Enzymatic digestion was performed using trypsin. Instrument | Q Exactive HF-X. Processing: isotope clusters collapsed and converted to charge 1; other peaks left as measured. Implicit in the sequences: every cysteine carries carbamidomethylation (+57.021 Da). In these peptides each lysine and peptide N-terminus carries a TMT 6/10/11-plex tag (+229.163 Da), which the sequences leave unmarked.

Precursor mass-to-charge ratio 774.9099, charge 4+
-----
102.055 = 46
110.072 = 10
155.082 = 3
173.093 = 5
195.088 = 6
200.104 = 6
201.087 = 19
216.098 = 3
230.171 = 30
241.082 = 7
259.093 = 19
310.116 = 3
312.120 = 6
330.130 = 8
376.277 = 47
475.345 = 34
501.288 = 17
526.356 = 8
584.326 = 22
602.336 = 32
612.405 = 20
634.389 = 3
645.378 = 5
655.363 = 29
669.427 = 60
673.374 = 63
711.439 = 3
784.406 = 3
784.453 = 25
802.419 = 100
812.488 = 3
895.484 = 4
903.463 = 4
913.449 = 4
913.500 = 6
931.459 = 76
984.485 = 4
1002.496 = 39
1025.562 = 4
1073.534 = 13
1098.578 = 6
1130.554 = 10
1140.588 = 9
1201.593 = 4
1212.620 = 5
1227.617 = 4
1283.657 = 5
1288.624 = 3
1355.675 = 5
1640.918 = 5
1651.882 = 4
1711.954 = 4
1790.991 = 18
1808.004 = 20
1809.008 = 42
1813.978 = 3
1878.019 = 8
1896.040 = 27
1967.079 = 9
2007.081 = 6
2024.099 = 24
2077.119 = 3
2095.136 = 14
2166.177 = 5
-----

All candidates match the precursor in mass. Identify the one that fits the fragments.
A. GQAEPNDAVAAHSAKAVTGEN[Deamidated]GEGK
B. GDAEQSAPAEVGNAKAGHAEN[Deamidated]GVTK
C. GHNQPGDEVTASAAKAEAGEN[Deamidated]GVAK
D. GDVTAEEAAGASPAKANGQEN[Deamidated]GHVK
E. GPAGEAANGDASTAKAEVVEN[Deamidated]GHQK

Best fit: D

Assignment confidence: 0.99
Assigned peaks:
- imm(E), 102.055
- imm(H), 110.072
- internal TA-H2O, 155.082
- internal TA, 173.093
- internal GH, 195.088
- internal AAG, 200.104
- internal AE, 201.087
- internal GAS, 216.098
- intact tag, 230.171
- internal EE-H2O, 241.082
- internal EE, 259.093
- internal N[Deamidated]GH, 310.116
- internal AEE-H2O, 312.120
- internal AEE, 330.130
- y1, 376.277
- y2, 475.345
- b3, 501.288
- internal PAK, 526.356
- b4-H2O, 584.326
- b4, 602.336
- y3, 612.405
- a5, 645.378
- b5-H2O, 655.363
- y4, 669.427
- b5, 673.374
- internal PAKAN, 711.439
- b6-H2O, 784.406
- y5, 784.453
- b6, 802.419
- y6-H2O, 895.484
- a7, 903.463
- b7-H2O, 913.449
- y6, 913.500
- b7, 931.459
- b8-H2O, 984.485
- b8, 1002.496
- b9, 1073.534
- y8, 1098.578
- b10, 1130.554
- b11, 1201.593
- y9, 1212.620
- y10, 1283.657
- b12, 1288.624
- y11, 1640.918
- y12, 1711.954
- y13-H2O, 1790.991
- y13, 1809.008
- b15, 1813.978
- y14-H2O, 1878.019
- y14, 1896.040
- y15, 1967.079
- y16-NH3, 2007.081
- y16, 2024.099
- y17-H2O, 2077.119
- y17, 2095.136
- y18, 2166.177